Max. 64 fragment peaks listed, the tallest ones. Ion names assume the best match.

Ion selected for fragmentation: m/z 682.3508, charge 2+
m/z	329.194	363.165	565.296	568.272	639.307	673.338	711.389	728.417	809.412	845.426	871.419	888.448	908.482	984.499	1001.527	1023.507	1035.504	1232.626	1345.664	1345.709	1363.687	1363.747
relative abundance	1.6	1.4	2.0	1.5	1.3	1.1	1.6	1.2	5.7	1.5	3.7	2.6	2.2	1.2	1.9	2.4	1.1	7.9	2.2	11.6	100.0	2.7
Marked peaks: y3 at 329.194; b3 at 363.165; y10^2 at 565.296; precursor-H2O^2 at 673.338; y7-NH3 at 711.389; y7 at 728.417; y8-NH3 at 871.419; y8 at 888.448; y9-NH3 at 984.499; y9 at 1001.527; b9 at 1035.504; precursor at 1363.687
Putative IDs:
- SFQIC(+57.02)GSVRPGR, 90%
Modifications: carbamidomethylation on C5
Chemical formula: C57H94N20O17S
Theoretical neutral mass: 1362.6827 Da
Precursor error: +3.2 ppm
Observed mass: 1362.687 Da

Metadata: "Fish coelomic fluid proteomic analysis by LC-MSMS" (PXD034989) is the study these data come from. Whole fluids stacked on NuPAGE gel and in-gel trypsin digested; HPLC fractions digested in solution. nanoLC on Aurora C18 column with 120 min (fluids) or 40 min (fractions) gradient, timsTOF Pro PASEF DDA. Enzyme used for proteolysis: trypsin. Run on timsTOF Pro.